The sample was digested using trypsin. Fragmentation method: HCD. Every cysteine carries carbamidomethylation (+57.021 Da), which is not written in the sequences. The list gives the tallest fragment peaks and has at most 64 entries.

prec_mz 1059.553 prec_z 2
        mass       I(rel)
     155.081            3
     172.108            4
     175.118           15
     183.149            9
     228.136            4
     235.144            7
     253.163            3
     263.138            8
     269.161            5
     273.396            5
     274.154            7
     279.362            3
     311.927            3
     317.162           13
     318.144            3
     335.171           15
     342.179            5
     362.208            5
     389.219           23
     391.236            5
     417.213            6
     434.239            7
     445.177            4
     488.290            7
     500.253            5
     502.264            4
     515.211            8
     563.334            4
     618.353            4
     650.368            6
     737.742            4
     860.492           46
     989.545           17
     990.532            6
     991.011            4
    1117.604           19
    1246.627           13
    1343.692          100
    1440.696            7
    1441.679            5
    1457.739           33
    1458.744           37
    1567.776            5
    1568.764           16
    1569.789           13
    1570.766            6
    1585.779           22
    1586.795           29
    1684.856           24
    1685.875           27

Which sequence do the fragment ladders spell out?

The neutral mass of the precursor (m/z 1059.553, 2+) is 2117.091 Da.

The y series is read from the C-terminus and starts from water plus a proton (19.018):
y1 175.118: +156.100 = R
y? 563.334: +388.216 = a gap, not read here
y? 650.368: +87.034 = S
y? 860.492: +210.124 = a gap that may be L/I + P (this step gives no order)
y? 989.545: +129.053 = E
y? 1117.604: +128.059 = Q
y? 1246.627: +129.023 = E
y? 1343.692: +97.065 = P
y? 1457.739: +114.047 = N
y? 1585.779: +128.040 = Q
y? 1684.856: +99.077 = V
Whole peptide (MH+) minus the last y ion: 433.24 = a gap, not read here

Start at 1.007 (a proton) and follow the b series from the N-terminus:
b1 172.108: +171.101 = K with the terminal +43.01
b2 335.171: +163.063 = Y
b3 434.239: +99.068 = V

That gives (carb)-KYVVQNPEQE[gap 210.124]S[gap 388.216]R; these steps do not settle the rest.

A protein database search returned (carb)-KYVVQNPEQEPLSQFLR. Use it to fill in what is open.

- PL: calculated 210.137, observed 210.124
- QFL: calculated 388.211, observed 388.216
Whole peptide: calculated 2117.091 Da, measured 2117.091.

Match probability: 99%
Peaks accounted for: b1 (172.108), y1 (175.118), internal-VQ (228.136), internal-YV-CO (235.144), internal-YV (263.138), b2-H2O (317.162), b2-NH3 (318.144), b2 (335.171), internal-VQN (342.179), internal-YVV (362.208), internal-QFL (389.219), b3-NH3 (417.213), b3 (434.239), y4 (563.334), y5 (650.368), y7 (860.492), y8 (989.545), y9 (1117.604), y10 (1246.627), y11 (1343.692), y12-NH3 (1440.696), y12 (1457.739), y12 13C (1458.744), y13-H2O (1567.776), y13-NH3 (1568.764), y13 (1585.779), y13 13C (1586.795), y14 (1684.856)